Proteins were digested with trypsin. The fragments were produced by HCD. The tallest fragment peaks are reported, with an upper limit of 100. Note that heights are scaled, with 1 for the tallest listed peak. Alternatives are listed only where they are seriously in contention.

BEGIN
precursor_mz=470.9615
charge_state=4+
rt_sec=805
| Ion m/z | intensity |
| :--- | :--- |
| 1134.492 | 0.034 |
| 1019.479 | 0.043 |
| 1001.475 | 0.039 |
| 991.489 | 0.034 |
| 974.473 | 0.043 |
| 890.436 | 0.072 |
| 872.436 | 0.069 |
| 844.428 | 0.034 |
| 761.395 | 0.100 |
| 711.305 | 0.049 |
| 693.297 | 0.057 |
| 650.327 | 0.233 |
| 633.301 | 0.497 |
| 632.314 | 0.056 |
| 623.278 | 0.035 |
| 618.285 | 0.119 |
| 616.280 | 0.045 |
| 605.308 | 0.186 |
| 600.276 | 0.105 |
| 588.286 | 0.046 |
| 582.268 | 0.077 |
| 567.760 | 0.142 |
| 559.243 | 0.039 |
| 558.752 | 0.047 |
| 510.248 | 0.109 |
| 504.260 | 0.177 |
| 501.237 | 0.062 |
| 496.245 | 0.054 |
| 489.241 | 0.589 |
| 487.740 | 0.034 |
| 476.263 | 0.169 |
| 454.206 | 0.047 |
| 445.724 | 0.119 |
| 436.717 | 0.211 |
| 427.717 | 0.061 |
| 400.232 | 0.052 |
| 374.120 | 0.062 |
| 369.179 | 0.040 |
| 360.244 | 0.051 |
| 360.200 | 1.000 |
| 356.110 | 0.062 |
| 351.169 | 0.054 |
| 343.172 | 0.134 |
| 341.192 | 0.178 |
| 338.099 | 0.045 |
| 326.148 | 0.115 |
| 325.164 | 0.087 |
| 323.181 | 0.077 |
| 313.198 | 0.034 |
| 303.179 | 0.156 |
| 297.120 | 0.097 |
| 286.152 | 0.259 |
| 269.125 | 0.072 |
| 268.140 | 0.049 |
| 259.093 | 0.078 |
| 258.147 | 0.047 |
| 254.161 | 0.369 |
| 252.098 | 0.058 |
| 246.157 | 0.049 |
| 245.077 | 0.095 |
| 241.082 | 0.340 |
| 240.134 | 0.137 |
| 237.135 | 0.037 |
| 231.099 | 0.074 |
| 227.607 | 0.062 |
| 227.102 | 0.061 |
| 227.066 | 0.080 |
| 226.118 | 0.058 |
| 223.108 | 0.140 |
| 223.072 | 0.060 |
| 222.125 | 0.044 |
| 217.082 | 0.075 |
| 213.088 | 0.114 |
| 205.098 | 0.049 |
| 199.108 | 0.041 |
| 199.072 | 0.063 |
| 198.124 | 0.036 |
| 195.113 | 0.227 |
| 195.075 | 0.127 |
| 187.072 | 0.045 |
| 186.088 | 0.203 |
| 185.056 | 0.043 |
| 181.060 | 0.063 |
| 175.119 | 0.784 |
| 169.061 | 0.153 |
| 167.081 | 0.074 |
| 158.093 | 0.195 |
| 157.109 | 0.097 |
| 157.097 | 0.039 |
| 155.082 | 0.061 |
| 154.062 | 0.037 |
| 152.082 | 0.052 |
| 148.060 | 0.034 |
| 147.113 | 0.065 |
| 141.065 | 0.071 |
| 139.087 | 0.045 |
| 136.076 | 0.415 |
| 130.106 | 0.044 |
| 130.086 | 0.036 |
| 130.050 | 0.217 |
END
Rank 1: RPSYEKEEDEEEGQR (almost certain)
Mods: none
Monoisotopic mass: 1879.8184 Da
Precursor error: -0.8 ppm
Matched intensity: 70%
Bond coverage: 13 of 14
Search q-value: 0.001
Precursor neutral mass: 1879.817 Da
Cleavage: one end was not made by the enzyme
Residues the ladder does not order: R1-P2
Labelled peaks: {"136.076": "imm Y", "157.109": "y1-18", "158.093": "y1-17", "169.061": "internal EG-18", "175.119": "y1", "186.088": "internal GQ", "187.072": "internal EG", "217.082": "internal ED-28", "227.066": "internal ED-18", "231.099": "internal EE-28", "237.135": "b2-17", "240.134": "internal EK-18", "241.082": "internal EE-18", "245.077": "internal ED", "254.161": "b2", "258.147": "internal EK", "259.093": "internal EE", "286.152": "y2-17", "303.179": "y2", "313.198": "a3", "323.181": "b3-18", "341.192": "b3", "343.172": "y3-17", "356.110": "internal EED-18", "360.200": "y3", "374.120": "internal EED", "436.717": "b7-18^2", "445.724": "b7^2", "476.263": "a4", "489.241": "y4", "501.237": "b8-18^2", "504.260": "b4", "510.248": "b8^2", "558.752": "b9-18^2", "559.243": "b9-17^2", "567.760": "b9^2", "600.276": "y5-18", "605.308": "a5", "616.280": "b5-17", "618.285": "y5", "623.278": "b10-18^2", "633.301": "b5", "761.395": "b6", "872.436": "b7-18", "890.436": "b7", "991.489": "a8", "1001.475": "b8-18", "1019.479": "b8"}